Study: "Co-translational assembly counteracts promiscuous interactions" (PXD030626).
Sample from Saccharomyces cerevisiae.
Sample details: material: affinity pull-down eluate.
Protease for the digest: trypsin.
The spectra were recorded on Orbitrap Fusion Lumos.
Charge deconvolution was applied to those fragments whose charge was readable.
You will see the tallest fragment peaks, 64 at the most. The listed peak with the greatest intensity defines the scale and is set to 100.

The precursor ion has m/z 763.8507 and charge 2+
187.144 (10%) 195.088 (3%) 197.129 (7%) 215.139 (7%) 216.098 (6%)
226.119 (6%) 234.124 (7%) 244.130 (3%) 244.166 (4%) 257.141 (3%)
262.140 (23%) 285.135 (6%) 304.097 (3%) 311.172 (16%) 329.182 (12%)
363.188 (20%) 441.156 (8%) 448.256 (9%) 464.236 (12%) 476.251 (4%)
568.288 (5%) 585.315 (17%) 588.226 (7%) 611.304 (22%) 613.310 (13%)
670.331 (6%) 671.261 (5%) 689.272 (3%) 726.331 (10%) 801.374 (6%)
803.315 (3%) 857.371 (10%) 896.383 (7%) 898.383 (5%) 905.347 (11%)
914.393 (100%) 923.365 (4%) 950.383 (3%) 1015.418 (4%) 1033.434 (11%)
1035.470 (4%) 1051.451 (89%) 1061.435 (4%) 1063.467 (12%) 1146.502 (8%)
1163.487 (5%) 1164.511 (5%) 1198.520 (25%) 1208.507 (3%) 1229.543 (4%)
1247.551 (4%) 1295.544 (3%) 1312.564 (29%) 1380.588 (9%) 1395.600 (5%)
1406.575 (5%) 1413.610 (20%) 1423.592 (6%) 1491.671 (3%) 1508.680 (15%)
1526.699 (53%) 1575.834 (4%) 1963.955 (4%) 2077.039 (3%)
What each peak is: y2 +DK at 262.14, y3 +T at 363.19, y4 +T at 464.24, y5 +F at 611.30, y6 +D at 726.33, y7 +M at 857.37, y8 +G at 914.39, y9 +H at 1051.45, y10 +F at 1198.52, y11 +N at 1312.56, y12 +T at 1413.61, b2 +LT at 215.14, b3 +N at 329.18, b4 +F at 476.25, b5 +H at 613.31, b6 +G at 670.33, b7 +M at 801.37, b9 +DF at 1063.47, b10 +T at 1164.51, b12 +TD at 1380.59, y2-H2O at 244.13, y8-H2O at 896.38, y9-H2O at 1033.43, y11-NH3 at 1295.54, y12-H2O at 1395.60, b2-H2O at 197.13, b3-H2O at 311.17, b8-H2O at 898.38, b10-H2O at 1146.50, b11-H2O at 1247.55, a2 at 187.14, a4 at 448.26, a5 at 585.32, a9 at 1035.47, precursor at 1526.70, internal HG at 195.09, internal TN at 216.10, internal FH-CO at 257.14, internal FH at 285.14, internal GMD at 304.10, internal HGMD at 441.16
Candidate peptides:
1. LTNFHGMDFTTDK 99%
PTMs: none
Mass error: -0.2 ppm
Bond coverage: 12 of 12
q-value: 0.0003
Precursor neutral mass: 1525.687 Da
Termini: one end was not made by the enzyme
Order not fixed by the main ion series: none